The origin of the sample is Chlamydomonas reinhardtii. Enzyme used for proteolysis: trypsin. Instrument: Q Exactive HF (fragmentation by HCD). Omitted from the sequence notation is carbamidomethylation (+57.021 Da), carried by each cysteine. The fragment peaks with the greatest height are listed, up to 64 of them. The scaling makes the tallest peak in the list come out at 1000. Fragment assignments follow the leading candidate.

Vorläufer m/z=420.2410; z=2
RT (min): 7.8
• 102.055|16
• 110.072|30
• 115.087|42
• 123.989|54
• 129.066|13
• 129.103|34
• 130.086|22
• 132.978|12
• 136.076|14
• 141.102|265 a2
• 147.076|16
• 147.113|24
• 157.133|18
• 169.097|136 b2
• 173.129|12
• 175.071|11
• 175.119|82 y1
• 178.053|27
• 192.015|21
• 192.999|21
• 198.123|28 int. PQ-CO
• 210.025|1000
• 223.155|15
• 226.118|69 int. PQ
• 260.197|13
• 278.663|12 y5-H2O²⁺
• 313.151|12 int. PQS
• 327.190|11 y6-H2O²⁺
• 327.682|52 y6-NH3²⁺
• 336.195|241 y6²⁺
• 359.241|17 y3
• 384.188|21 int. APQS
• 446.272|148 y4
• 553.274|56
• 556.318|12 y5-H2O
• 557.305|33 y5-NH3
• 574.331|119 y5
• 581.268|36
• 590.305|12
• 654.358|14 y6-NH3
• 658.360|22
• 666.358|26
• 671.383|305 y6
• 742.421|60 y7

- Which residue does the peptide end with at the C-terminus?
  Arginine (R).

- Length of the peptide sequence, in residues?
  8 residues long.

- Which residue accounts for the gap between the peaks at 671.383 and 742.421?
  Delta = 71.038; match: alanine (A) (residue mass 71.037).

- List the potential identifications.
  * PAPQSAIR (90%)

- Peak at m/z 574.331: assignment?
  For m/z 574.331, the assignment is y5: the last 5 residues (QSAIR), charge 1+.